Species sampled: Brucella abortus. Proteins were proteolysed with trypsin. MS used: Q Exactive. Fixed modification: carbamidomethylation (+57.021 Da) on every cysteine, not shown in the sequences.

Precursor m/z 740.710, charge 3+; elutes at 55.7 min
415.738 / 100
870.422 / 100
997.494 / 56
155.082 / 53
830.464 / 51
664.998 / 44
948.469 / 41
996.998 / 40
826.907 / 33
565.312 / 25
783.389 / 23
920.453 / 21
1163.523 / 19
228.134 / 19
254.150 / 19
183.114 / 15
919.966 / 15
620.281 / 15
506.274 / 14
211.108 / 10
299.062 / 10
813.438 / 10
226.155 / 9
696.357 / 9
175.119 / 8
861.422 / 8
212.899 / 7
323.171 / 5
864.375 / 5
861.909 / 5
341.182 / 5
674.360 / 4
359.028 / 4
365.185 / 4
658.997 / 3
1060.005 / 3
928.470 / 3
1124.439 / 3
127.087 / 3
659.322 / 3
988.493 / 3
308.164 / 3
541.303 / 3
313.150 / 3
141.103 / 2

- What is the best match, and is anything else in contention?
  LNPGVSSSSFDLADPARPFSR
How sure: firm

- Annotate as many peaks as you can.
  175.119 -> y1 | 506.274 -> y4 | 830.464 -> y7 | 415.738 -> y7²⁺ | 565.312 -> y10²⁺ | 696.357 -> y12²⁺ | 783.389 -> y14²⁺ | 826.907 -> y15²⁺ | 870.422 -> y16²⁺ | 919.966 -> y17²⁺ | 948.469 -> y18²⁺ | 996.998 -> y19²⁺ | 664.998 -> y19³⁺ | 228.134 -> b2 | 813.438 -> y7-NH3 | 928.470 -> y8-NH3 | 861.422 -> y16-H2O²⁺ | 861.909 -> y16-NH3²⁺ | 211.108 -> b2-NH3 | 308.164 -> b3-NH3 | 365.185 -> b4-NH3 | 127.087 -> int PG-CO | 155.082 -> int PG | 254.150 -> int PGV | 341.182 -> int PGVS | 997.494 -> y19²⁺ isotope